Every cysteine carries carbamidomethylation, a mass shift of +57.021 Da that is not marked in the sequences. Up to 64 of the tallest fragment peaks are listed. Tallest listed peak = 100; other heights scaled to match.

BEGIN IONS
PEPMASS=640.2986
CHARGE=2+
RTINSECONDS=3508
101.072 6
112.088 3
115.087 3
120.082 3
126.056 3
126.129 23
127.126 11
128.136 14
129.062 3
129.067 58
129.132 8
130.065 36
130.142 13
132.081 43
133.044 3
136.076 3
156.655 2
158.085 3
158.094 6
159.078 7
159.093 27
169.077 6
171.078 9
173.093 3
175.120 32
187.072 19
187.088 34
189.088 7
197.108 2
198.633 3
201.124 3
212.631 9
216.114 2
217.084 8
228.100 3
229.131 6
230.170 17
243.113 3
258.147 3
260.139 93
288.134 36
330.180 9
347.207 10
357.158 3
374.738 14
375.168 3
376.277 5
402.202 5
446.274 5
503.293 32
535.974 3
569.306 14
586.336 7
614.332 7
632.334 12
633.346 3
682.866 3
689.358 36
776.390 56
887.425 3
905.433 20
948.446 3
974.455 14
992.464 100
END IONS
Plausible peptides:
#1 TWSESGQ(deam)GVTAR, 0.99
Calculated mass: 1278.5840 Da
Bond coverage: 9 of 11
Protein match: Immunoglobulin heavy constant alpha 1 (IGHA1, P01876)
Protein positions: 40-51
Protein's organism: Homo sapiens
Neutral mass: 1278.583 Da
Order not fixed by the main ion series: T1-W2, T10-A11
Interpreted peaks:
* 175.12 = y1
* 347.21 = y3
* 446.27 = y4
* 503.29 = y5
* 632.33 = y6
* 689.36 = y7
* 776.39 = y8
* 905.43 = y9
* 992.46 = y10
* 288.13 = b2
* 375.17 = b3
* 158.09 = y1-NH3
* 229.13 = y2-NH3
* 330.18 = y3-NH3
* 614.33 = y6-H2O
* 887.43 = y9-H2O
* 974.46 = y10-H2O
* 357.16 = b3-H2O
* 260.14 = a2
* 159.08 = GQ(deam)-CO internal
* 173.09 = TA internal
* 187.07 = GQ(deam) internal
* 189.09 = SE-CO internal
* 201.12 = VT internal
* 217.08 = SE internal
* 258.15 = GVT internal
* 112.09 = imm. R-NH3
* 159.09 = imm. W

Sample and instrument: The sample material stems from Homo sapiens. Sample conditions: material: induced sputum supernatant. The peptide ions were fragmented by HCD.